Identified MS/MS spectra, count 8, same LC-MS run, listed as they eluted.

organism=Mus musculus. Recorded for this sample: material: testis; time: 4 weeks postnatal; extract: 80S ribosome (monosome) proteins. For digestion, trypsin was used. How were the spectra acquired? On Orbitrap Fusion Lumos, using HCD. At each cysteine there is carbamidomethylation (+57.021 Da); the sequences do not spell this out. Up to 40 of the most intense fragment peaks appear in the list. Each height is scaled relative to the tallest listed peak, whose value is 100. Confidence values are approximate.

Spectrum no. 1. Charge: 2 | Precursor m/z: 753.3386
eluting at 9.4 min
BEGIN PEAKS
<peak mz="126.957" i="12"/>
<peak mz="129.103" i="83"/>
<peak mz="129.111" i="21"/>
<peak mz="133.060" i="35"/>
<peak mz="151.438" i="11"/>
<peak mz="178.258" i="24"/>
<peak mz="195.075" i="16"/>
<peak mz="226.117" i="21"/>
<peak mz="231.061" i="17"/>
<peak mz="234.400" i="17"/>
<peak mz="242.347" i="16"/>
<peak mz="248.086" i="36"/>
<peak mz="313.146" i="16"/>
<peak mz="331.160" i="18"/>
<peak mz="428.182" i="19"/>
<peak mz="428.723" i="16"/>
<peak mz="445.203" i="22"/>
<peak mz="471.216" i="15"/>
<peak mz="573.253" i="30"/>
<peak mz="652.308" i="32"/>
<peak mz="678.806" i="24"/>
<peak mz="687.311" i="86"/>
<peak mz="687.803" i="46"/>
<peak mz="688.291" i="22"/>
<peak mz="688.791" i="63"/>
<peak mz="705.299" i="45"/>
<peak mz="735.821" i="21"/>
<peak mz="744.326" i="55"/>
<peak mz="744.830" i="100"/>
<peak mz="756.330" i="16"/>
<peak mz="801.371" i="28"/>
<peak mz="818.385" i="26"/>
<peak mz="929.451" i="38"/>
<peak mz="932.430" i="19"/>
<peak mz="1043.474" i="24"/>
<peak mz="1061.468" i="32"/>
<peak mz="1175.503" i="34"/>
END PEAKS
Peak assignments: 133.060 = y1+; 231.061 = y2-NH3+; 248.086 = y2+; 313.146 = b3-H2O+; 331.160 = b3+; 428.182 = b4-NH3+; 445.203 = b4+; 471.216 = internal NENL; 652.308 = y11++; 678.806 = b12-NH3++; 687.311 = b12++; 688.291 = b6+; 705.299 = y6+; 744.326 = parent-H2O++; 744.830 = parent-NH3++; 801.371 = b7+; 818.385 = y7+; 929.451 = b8+; 932.430 = y8+; 1043.474 = y9-H2O+; 1061.468 = y9+; 1175.503 = y10+
Sequence: SDKNENLKEEADN
Probability correct: 99%
Other contenders: n/a
Precursor mass error: -1.0 ppm | Backbone bonds with an ion: 9 of 12

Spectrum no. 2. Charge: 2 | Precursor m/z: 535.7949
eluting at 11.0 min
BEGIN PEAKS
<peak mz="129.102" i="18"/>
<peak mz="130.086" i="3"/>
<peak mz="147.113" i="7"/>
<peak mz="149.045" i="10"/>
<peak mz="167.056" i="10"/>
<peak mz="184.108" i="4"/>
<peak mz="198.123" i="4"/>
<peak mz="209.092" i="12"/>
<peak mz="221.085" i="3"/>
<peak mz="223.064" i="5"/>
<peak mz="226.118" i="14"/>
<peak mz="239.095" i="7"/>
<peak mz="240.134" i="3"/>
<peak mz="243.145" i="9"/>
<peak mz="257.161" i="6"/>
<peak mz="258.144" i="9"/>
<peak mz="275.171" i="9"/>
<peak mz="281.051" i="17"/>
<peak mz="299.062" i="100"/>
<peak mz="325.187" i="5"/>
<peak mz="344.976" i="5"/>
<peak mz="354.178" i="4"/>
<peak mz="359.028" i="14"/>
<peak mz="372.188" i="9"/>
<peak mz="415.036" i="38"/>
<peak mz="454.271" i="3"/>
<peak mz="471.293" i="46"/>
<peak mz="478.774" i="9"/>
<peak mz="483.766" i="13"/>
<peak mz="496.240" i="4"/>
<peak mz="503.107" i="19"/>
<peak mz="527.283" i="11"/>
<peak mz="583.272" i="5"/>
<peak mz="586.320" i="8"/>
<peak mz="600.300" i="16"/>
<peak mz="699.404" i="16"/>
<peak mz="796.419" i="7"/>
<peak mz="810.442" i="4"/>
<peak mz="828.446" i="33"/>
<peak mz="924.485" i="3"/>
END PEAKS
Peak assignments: 129.102 = y1-H2O+; 130.086 = y1-NH3+; 147.113 = y1+; 243.145 = y2-H2O+; 454.271 = y4-NH3+; 471.293 = y4+; 478.774 = y8++; 527.283 = parent-NH3++; 583.272 = b5-NH3+; 600.300 = b5+; 810.442 = b7+; 924.485 = b8+
Sequence: NTPMRPLNK
Probability correct: 90%
Other contenders: n/a
Precursor mass error: +4.7 ppm | Backbone bonds with an ion: 4 of 8

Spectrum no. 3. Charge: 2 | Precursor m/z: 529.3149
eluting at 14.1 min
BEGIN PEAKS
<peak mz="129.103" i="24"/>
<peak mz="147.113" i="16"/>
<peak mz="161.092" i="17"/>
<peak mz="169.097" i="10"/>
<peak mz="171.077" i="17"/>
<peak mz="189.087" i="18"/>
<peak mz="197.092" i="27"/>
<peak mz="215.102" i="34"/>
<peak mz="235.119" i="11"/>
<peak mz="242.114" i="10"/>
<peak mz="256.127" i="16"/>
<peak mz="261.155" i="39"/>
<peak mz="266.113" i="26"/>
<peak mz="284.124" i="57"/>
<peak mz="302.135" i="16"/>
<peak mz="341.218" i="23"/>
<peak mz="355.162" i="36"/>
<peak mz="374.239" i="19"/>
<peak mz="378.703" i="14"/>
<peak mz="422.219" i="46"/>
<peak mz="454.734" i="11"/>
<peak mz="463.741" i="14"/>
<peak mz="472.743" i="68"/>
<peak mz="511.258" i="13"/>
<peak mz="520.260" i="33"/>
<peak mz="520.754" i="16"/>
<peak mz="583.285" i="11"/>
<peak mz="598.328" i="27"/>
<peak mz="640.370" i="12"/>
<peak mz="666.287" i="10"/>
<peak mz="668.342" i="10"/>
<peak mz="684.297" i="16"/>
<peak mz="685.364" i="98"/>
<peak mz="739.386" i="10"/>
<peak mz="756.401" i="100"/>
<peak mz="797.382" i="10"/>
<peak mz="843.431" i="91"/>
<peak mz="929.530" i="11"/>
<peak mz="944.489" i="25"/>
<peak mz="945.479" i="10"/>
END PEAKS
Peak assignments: 129.103 = y1-H2O+; 147.113 = y1+; 341.218 = y3+; 929.530 = y9+
Sequence: KSSSLTLPPK
Probability correct: 90%
Other contenders: n/a
Precursor mass error: -2.5 ppm | Backbone bonds with an ion: 3 of 9

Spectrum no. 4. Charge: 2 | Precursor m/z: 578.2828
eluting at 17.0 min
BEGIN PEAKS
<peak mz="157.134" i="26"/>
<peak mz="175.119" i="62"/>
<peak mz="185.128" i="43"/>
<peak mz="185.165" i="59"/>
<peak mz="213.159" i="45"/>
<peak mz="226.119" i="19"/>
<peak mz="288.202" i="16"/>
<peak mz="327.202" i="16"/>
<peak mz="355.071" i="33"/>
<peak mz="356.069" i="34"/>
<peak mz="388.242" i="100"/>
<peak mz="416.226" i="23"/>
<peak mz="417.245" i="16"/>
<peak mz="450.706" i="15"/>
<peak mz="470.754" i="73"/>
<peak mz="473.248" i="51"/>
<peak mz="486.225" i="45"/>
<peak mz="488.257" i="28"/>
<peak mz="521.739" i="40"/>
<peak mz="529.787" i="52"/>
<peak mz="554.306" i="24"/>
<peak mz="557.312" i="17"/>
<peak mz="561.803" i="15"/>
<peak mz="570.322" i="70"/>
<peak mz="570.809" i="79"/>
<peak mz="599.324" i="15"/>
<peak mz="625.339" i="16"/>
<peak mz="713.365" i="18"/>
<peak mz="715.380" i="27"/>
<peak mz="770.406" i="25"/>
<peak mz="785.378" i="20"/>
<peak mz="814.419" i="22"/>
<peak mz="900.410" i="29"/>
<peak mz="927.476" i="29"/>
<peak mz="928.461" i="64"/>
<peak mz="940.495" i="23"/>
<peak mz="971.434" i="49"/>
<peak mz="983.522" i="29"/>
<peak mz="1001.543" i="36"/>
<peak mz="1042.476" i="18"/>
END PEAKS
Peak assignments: 157.134 = a2+; 175.119 = y1+; 185.128 = b2+; 288.202 = y2+; 417.245 = y3+; 450.706 = y7++; 486.225 = y8++; 521.739 = y9++; 554.306 = y4+; 625.339 = y5+; 785.378 = y6+; 900.410 = y7+; 971.434 = y8+; 1042.476 = y9+
Sequence: LAADCAHELR
Probability correct: 99%
Other contenders: n/a
Precursor mass error: +0.7 ppm | Backbone bonds with an ion: 9 of 9

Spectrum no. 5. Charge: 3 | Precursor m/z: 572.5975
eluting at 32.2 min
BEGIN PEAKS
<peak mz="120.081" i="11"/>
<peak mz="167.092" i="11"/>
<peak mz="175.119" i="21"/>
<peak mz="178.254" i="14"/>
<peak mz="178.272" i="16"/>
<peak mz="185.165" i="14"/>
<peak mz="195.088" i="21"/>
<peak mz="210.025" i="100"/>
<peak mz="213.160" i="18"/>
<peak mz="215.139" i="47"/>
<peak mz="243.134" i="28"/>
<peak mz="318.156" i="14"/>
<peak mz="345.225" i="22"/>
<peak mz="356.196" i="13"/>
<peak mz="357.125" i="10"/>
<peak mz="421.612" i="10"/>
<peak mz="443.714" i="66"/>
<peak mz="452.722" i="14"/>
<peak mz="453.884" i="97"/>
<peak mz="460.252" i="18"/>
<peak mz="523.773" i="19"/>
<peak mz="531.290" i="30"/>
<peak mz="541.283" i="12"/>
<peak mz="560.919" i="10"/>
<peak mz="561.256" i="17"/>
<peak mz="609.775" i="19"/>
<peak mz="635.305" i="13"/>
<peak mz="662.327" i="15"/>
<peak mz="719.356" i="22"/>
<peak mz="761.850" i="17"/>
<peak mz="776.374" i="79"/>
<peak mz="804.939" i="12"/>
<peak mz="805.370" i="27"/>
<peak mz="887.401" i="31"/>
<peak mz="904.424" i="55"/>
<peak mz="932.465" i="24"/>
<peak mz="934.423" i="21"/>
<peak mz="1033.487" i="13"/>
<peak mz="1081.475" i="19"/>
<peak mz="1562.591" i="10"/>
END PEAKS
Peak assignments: 120.081 = imm(F); 167.092 = a2+; 175.119 = y1+; 195.088 = b2+; 318.156 = b6++; 609.775 = y10++; 635.305 = b6+; 805.370 = y7+; 1081.475 = y9+
Sequence: GHGFVHFETEEAAER
Probability correct: 90%
Other contenders: n/a
Precursor mass error: +0.4 ppm | Backbone bonds with an ion: 5 of 14

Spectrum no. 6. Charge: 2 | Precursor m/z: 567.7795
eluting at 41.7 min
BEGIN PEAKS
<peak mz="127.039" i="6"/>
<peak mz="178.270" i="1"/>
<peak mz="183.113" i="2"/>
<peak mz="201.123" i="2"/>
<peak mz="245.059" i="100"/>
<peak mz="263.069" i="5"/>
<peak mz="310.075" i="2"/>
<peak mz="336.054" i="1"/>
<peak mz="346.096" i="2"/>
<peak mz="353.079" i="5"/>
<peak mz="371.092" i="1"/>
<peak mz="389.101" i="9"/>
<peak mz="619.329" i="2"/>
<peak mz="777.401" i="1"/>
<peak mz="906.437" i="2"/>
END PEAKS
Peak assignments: 201.123 = a2+; 619.329 = y5+; 777.401 = y7+; 906.437 = y8+
Sequence: EVESAPLMMK
Probability correct: 90%
Other contenders: n/a
Precursor mass error: -1.4 ppm | Backbone bonds with an ion: 3 of 9

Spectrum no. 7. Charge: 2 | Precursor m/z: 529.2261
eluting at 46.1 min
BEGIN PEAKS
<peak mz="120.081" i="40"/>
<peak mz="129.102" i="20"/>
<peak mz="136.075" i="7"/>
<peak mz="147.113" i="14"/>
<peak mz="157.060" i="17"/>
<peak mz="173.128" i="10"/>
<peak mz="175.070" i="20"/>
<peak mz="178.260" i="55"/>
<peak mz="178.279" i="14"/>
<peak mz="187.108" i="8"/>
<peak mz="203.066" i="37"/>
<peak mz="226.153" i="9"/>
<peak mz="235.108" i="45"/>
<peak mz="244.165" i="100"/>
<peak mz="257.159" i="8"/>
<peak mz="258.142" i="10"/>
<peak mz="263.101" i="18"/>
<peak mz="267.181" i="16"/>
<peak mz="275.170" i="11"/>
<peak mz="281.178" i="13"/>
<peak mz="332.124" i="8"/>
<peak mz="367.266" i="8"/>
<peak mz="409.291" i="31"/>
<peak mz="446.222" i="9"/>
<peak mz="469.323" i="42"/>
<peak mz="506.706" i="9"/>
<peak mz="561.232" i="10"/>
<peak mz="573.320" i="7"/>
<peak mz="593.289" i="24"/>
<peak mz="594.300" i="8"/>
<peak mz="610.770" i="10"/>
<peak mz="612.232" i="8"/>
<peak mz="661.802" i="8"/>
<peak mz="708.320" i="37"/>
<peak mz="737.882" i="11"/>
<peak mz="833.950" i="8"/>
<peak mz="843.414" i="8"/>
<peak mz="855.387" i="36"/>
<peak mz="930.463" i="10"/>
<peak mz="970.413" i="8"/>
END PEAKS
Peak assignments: 120.081 = imm(F); 129.102 = y1-H2O+; 147.113 = y1+; 175.070 = a2+; 203.066 = b2+; 226.153 = y2-H2O+; 235.108 = internal FS; 244.165 = y2+; 263.101 = internal DF; 332.124 = b3-H2O+; 446.222 = y4+; 593.289 = y5+; 612.232 = b5+; 708.320 = y6+; 855.387 = y7+; 970.413 = y8+
Sequence: SDFDFSDPK
Probability correct: 99%
Other contenders: n/a
Precursor mass error: -2.2 ppm | Backbone bonds with an ion: 7 of 8

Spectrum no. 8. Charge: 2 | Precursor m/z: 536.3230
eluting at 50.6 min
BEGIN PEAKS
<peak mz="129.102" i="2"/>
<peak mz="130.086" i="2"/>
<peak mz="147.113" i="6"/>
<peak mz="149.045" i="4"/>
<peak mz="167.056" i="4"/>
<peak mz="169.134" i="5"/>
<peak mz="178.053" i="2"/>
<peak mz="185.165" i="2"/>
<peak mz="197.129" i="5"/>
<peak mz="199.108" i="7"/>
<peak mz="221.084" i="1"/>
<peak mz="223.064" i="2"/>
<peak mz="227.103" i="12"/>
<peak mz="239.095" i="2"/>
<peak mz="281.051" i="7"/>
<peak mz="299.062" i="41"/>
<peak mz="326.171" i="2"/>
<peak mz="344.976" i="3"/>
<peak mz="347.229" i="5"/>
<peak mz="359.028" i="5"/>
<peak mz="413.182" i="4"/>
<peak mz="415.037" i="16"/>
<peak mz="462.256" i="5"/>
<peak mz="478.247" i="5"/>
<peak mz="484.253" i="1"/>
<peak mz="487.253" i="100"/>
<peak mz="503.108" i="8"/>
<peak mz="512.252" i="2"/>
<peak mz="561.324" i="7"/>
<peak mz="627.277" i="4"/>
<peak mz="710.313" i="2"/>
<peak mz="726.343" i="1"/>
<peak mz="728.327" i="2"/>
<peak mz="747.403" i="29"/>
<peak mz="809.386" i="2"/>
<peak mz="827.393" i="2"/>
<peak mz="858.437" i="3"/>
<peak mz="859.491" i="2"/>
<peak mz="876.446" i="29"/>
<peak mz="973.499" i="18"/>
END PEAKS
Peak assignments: 129.102 = y1-H2O+; 130.086 = y1-NH3+; 147.113 = y1+; 185.165 = a2+; 347.229 = y3+; 462.256 = y4+; 561.324 = y5+; 859.491 = y8+
Sequence: LVQLGVDLSK
Probability correct: 90%
Other contenders: n/a
Precursor mass error: -2.0 ppm | Backbone bonds with an ion: 5 of 9
Likely co-fragmented peptide: VPEWVDTVK/2 at m/z 536.79, with 197.129 = b2+; 326.171 = b3+; 512.252 = b4+; 726.343 = b6+; 747.403 = y6+; 827.393 = b7+; 876.446 = y7+; 973.499 = y8+